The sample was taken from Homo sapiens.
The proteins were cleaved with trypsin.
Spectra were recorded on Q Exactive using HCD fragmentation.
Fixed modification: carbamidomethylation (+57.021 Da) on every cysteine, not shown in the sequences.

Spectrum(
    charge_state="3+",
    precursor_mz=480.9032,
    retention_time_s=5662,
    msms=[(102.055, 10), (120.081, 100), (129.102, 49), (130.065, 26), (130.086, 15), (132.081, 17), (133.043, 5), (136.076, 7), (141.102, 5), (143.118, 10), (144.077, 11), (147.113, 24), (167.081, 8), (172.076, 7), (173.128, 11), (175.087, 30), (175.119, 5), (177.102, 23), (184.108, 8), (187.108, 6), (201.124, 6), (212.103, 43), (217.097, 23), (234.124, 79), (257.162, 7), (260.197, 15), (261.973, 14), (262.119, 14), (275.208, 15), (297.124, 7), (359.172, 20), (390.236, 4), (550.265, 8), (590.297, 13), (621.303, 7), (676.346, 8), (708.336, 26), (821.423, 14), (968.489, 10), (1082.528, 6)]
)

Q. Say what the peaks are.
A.
y1 +K	147.113
y2 +K	275.208
y3 +D	390.236
y4 +C	550.265
y5 +A	621.303
y6 +S	708.336
y7 +L	821.423
y8 +F	968.489
y9 +N	1082.528
y10^2+ +P	590.297
b2 +NF	262.119
b3 +P	359.172
y1-18	129.102
y1-17	130.086
y3-17^2+	187.108
a2	234.124
int LS-28	173.128
int PN-28	184.108
int LS	201.124
int PN	212.103
immonium F	120.081
immonium C(cam)	133.043

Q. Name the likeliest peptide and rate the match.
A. {"NFPNFLSACDKK": "99%"}